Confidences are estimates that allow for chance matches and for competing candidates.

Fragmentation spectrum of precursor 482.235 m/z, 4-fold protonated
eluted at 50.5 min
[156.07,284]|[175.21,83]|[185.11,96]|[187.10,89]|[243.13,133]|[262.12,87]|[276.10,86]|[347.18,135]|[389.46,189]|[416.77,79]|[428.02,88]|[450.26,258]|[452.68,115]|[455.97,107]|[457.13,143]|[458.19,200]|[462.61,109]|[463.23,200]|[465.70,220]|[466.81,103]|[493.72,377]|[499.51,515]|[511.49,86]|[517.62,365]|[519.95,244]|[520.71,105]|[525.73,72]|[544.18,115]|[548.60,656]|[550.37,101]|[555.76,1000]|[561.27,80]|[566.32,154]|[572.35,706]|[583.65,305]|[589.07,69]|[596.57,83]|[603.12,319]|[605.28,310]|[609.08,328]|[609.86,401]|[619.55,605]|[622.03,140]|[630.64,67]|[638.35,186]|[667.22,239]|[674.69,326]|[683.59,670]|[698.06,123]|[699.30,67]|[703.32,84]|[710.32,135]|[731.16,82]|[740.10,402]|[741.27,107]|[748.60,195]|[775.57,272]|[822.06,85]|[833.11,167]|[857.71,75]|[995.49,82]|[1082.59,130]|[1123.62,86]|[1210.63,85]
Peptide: TC[+57.0215]DALQAKIREAYYSH
Estimated confidence: secure
Competing matches: n/a
Molecular formula: C83H128N24O27S; Calculated monoisotopic mass: 1924.9101 Da; Share of listed intensity explained: 42%; Source protein: proton-translocating NAD(P)(+) transhydrogenase (LOC110077267, A0A6J0TE31); Position in protein: 1068-1083; Organism: Pogona vitticeps; Observed mass: 1924.911 Da; Order not shown by the fragments: R10-Y14
Fragment ions: 156.07 (y1+), 243.13 (y2+), 262.12 (b2+), 347.18 (y8+++), 455.97 (y11+++), 463.23 (y7++), 493.72 (y12+++), 517.62 (y13+++), 519.95 (y8++), 555.76 (y14+++), 561.27 (b5+), 583.65 (y9++), 609.08 (y15+++), 619.55 (y10++), 683.59 (y11++), 740.10 (y12++), 775.57 (y13++), 833.11 (y14++)

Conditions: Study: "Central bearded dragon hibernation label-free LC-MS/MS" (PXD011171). Sample source (organism): Pogona vitticeps. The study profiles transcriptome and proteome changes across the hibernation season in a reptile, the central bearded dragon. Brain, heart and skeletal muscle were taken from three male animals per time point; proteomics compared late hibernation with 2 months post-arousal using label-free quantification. The digestion used trypsin. The spectra were recorded on Orbitrap Fusion Lumos. Low-resolution MS/MS; allow 0.5 m/z on fragment masses.